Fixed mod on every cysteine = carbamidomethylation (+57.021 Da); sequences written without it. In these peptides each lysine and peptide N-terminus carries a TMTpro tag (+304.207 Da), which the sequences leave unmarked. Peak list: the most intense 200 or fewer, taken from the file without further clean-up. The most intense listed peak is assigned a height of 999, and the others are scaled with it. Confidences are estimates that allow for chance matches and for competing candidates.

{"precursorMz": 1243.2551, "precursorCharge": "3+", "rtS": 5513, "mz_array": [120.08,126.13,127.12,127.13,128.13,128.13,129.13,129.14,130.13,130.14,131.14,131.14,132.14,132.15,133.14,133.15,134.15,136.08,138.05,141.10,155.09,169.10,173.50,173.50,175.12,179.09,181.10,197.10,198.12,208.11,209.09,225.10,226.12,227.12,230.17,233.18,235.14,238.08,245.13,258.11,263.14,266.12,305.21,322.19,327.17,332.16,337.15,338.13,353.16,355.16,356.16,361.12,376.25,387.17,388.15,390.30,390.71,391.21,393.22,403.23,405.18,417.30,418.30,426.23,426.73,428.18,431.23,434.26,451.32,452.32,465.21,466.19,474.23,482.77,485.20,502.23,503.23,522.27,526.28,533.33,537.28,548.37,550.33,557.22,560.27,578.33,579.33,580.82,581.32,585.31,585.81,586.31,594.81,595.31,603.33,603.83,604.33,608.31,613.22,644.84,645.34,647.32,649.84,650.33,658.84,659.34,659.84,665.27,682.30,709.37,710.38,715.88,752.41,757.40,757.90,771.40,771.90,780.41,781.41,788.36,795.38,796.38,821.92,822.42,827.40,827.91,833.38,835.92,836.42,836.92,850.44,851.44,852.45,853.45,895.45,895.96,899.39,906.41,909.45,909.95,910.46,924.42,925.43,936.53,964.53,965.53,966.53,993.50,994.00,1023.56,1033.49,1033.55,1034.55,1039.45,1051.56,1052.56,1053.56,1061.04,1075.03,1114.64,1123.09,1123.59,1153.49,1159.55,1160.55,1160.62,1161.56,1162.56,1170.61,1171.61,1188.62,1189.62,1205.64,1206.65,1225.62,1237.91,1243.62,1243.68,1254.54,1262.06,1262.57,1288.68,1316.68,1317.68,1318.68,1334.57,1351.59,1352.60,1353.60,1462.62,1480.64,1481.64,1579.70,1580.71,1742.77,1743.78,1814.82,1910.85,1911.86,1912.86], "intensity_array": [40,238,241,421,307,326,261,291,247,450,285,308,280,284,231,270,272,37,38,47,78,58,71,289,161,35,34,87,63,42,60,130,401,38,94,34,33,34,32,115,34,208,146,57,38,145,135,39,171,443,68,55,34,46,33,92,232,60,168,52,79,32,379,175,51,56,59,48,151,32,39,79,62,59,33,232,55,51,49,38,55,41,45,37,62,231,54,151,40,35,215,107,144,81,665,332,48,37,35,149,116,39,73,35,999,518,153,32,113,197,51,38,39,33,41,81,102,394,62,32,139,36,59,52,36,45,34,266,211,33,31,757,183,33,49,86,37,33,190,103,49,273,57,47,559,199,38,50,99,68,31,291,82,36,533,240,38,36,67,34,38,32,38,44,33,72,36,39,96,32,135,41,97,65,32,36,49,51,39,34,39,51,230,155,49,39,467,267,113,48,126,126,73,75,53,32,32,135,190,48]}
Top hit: LCMAALSHQPQEFPAYVEPTNDEICEAFR (99%)
Calculated monoisotopic mass: 3726.7441 Da
Explained intensity: 80%
Observed mass: 3726.743 Da
Residues the ladder does not order: P10-Q11, P14-A15
Explained peaks: b9^2 (658.84) | b5 (851.44) | b6 (964.53) | b7 (1051.56) | b9^2 isotope (659.34) | y11 (1351.59) | tag reporter (130.14) | PQE internal (355.16) | tag reporter (127.13) | QP internal (226.12) | b4 (780.41) | b1 (418.30) | tag reporter (128.13) | tag reporter (131.14) | tag reporter (128.13) | b7-H2O (1033.55) | tag reporter (129.14) | tag reporter (131.14) | tag reporter (132.15) | tag reporter (132.14) | y7 (924.42) | tag reporter (134.15) | tag reporter (133.15) | y11 isotope (1352.60) | b12^2 (835.92) | tag reporter (129.13) | tag reporter (130.13) | tag reporter (127.12) | b7 isotope (1052.56) | tag reporter (126.13) | PQEF internal (502.23) | tag reporter (133.14) | b2 (578.33) | b9 (1316.68) | b8-H2O^2 (585.81) | b12^2 isotope (836.42) | HQ internal (266.12) | b6 isotope (965.53) | b3 (709.37) | b13^2 (909.45) | y16 isotope (1911.86) | b5 isotope (852.45) | SHQ internal (353.16) | y3 (393.22) | y1 (175.12) | b9 isotope (1317.68) | b9^2 2nd isotope (659.84) | intact tag (305.21) | PAY internal (332.16) | b8^2 (594.81) | y6 (795.38) | y16 (1910.85) | PQE-H2O internal (337.15) | b8 (1188.62) | SH internal (225.10) | y12 isotope (1481.64) | y12 (1480.64) | QE internal (258.11) | y11 2nd isotope (1353.60) | y5 (682.30) | b8-H2O^2 isotope (586.31) | b13^2 isotope (909.95) | b11^2 isotope (771.90) | b15^2 isotope (994.00) | b8-H2O (1170.61) | a1 (390.30) | SH-CO internal (197.10) | b7-H2O isotope (1034.55) | b11^2 (771.40) | b8^2 isotope (595.31) | QEF internal (405.18) | y13 isotope (1580.71) | b9-H2O^2 (649.84) | y13 (1579.70) | a8 (1160.62) | a7 (1023.56) | PQE internal isotope (356.16) | b16^2 (1075.03) | QP-CO internal (198.12) | PAYVE internal (560.27) | b4 isotope (781.41) | PAYV internal (431.23) | PA internal (169.10) | y7 isotope (925.43) | y2 (322.19) | PTND internal (428.18) | CEA internal (361.12) | PQEF internal isotope (503.23) | b2 isotope (579.33) | y14 (1742.77) | y4 (522.27) | a9 (1288.68) | b3 isotope (710.38) | b15^2 (993.50) | b13^2 2nd isotope (910.46) | b9 2nd isotope (1318.68) | y12-H2O (1462.62) | y16 2nd isotope (1912.86) | PA-CO internal (141.10) | a6 (936.53) | QEF-H2O internal (387.17) | a2 (550.33) | b12-NH3^2 isotope (827.91) | b8 isotope (1189.62) | F immonium (120.08) | a4 (752.41) | y21-NH3^2 isotope (1262.57) | y11-NH3 (1334.57) | y10 (1254.54) | b6 2nd isotope (966.53) | y9 (1153.49) | b7 2nd isotope (1053.56) | QP internal isotope (227.12) | Y immonium (136.08) | PTNDE internal (557.22) | b12-NH3^2 (827.40) | y6 isotope (796.38) | y8 (1039.45) | b9-H2O^2 isotope (650.33) | YV internal (263.14) | y21-NH3^2 (1262.06) | YV-CO internal (235.14) | y7-H2O (906.41) | b5 2nd isotope (853.45) | b12^2 2nd isotope (836.92) | y14 isotope (1743.78) | b8-H2O isotope (1171.61) | FP internal (245.13) | y5-NH3 (665.27)

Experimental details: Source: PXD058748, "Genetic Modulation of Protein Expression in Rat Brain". Sample organism: Rattus norvegicus. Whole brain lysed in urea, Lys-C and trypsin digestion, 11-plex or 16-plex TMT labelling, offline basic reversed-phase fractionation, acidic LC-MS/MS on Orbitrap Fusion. Sample details: material: whole brain. Protein cleavage by trypsin. Recorded with HCD fragmentation (instrument: Orbitrap Fusion).